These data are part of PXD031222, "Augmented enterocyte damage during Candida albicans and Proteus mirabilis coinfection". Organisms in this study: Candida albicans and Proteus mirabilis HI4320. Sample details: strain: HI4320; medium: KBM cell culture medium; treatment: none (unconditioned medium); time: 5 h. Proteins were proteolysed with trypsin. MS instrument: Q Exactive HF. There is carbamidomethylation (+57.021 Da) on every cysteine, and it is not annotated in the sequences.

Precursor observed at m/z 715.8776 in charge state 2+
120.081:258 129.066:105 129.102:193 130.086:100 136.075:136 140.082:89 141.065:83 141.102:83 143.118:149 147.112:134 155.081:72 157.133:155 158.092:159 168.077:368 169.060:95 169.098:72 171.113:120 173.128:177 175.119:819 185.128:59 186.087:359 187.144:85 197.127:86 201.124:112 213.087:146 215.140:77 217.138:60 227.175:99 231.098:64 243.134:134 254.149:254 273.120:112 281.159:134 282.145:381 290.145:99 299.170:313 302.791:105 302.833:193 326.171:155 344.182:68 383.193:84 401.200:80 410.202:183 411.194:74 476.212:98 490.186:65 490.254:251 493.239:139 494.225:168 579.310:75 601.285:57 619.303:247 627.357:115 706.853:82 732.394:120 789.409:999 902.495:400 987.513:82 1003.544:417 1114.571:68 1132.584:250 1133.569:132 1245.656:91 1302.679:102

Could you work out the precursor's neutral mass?
1429.741 Da, from (m/z − 1.00728) × 2.

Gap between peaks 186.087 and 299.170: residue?
Gap: 113.083 | Match: leucine or isoleucine (L/I) | Residue mass: 113.084

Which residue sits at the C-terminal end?
Arginine, written R.

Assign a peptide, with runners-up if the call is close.
QGLETLGIETVDR
How sure: 99%

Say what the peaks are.
175.119 (y1); 290.145 (y2); 490.254 (y4); 619.303 (y5); 732.394 (y6); 789.409 (y7); 902.495 (y8); 1003.544 (y9); 1132.584 (y10); 1245.656 (y11); 1302.679 (y12); 186.087 (b2); 299.170 (b3); 273.120 (y2-17); 601.285 (y5-18); 1114.571 (y10-18); 168.077 (b2-18); 169.060 (b2-17); 281.159 (b3-18); 282.145 (b3-17); 410.202 (b4-18); 158.092 (a2); 143.118 (internal GL-28); 171.113 (internal GL); 173.128 (internal TV-28); 187.144 (internal TL-28); 197.127 (internal TL-18); 201.124 (internal TV); 213.087 (internal ET-18); 215.140 (internal TL); 231.098 (internal ET); 243.134 (internal LE); 326.171 (internal LET-18); 344.182 (internal LET); 401.200 (internal GLET)

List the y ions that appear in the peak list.
y1, y2, y4, y5, y6, y7, y8, y9, y10, y11 and y12.

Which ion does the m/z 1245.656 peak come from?
The peak at m/z 1245.656 comes from y11, that is, the last 11 residues (LETLGIETVDR), charge 1+.